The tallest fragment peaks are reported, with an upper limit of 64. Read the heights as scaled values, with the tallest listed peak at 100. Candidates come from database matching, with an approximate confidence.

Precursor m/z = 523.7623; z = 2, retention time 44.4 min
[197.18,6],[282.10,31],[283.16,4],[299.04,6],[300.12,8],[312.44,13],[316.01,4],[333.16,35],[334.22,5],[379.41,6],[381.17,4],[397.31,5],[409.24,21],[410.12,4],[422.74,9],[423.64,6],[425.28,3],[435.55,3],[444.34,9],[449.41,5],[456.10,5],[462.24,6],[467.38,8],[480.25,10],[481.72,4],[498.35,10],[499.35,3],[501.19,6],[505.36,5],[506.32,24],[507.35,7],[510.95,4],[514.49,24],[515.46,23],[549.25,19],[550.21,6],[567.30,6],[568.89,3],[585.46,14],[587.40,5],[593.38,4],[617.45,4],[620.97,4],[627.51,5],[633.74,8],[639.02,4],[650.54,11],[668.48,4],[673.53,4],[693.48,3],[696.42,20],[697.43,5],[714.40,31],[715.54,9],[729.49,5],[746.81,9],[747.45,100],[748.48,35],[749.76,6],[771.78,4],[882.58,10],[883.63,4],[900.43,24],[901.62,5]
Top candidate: LSVPTSEWQ
Confidence: 99%
Modifications: none | Molecular formula: C47H71N11O16 | Precursor error: +1.9 ppm | Intensity explained: 54% | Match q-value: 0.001
Peak assignments:
* 282.10 = b3-H2O
* 333.16 = y2
* 397.31 = b4
* 462.24 = y3
* 480.25 = b5-H2O
* 498.35 = b5
* 499.35 = b5 M+1
* 549.25 = y4
* 550.21 = y4 M+1
* 567.30 = b6-H2O
* 585.46 = b6
* 696.42 = b7-H2O
* 697.43 = b7-H2O M+1
* 714.40 = b7
* 715.54 = b7 M+1
* 747.45 = y6
* 748.48 = y6 M+1
* 900.43 = b8
* 901.62 = b8 M+1

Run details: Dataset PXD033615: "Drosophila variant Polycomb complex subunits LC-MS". This sample is of Drosophila melanogaster origin. Sample details: material: embryo nuclear extract; time: 12 to 24 h embryos; treatment: bait Jarid2; genotype: BioTAP-tagged transgenic line; method: BioTAP-XL affinity purification. Proteins were digested with trypsin. Acquired with CID fragmentation. MS2 resolution: low (0.5 m/z tolerance).